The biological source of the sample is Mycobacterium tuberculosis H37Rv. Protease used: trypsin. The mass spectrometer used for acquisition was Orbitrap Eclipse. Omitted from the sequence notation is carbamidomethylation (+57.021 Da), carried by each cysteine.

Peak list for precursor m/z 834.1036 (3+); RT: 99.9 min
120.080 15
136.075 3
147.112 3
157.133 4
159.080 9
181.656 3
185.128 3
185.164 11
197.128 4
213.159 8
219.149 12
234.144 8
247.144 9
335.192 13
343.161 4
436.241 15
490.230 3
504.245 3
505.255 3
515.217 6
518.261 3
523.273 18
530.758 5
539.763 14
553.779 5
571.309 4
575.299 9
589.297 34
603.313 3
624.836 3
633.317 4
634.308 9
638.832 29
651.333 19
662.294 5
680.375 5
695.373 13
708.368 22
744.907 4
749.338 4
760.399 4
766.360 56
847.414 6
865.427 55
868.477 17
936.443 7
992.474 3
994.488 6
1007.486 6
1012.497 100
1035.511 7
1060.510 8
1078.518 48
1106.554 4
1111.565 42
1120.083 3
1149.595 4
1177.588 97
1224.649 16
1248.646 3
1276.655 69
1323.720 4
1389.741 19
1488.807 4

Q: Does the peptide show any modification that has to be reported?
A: No modifications to list.

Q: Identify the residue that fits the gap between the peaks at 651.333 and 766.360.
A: Delta = 115.027; match: aspartate (D) (residue mass 115.027).

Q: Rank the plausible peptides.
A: AAVSELHPDSAVVLVFVDQSTTSK [99%]

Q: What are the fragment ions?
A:
mz,ion
120.080,immonium F
147.112,y1
185.164,int. VL-CO
213.159,int. VL
219.149,int. VF-CO
234.144,y2
247.144,int. VF
335.192,y3
343.161,int. VDQ
436.241,y4
490.230,int. FVDQ
504.245,b10++
523.273,y5
530.758,b11-H2O++
539.763,b11++
571.309,b6
589.297,b12++
633.317,y6-H2O
634.308,y6-NH3
638.832,b13++
651.333,y6
680.375,a7
695.373,b14++
708.368,b7
744.907,b15++
749.338,y7-NH3
766.360,y7
847.414,y8-H2O
865.427,y8
994.488,y9-H2O
1007.486,b10
1012.497,y9
1060.510,b11-H2O
1078.518,b11
1111.565,y10
1149.595,a12
1177.588,b12
1224.649,y11
1276.655,b13
1323.720,y12
1389.741,b14
1488.807,b15

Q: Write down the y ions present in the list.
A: y1, y2, y3, y4, y5, y6, y7, y8, y9, y10, y11 and y12.

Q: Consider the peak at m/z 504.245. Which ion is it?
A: m/z 504.245 is b10++: the first 10 residues (AAVSELHPDS), charge 2+.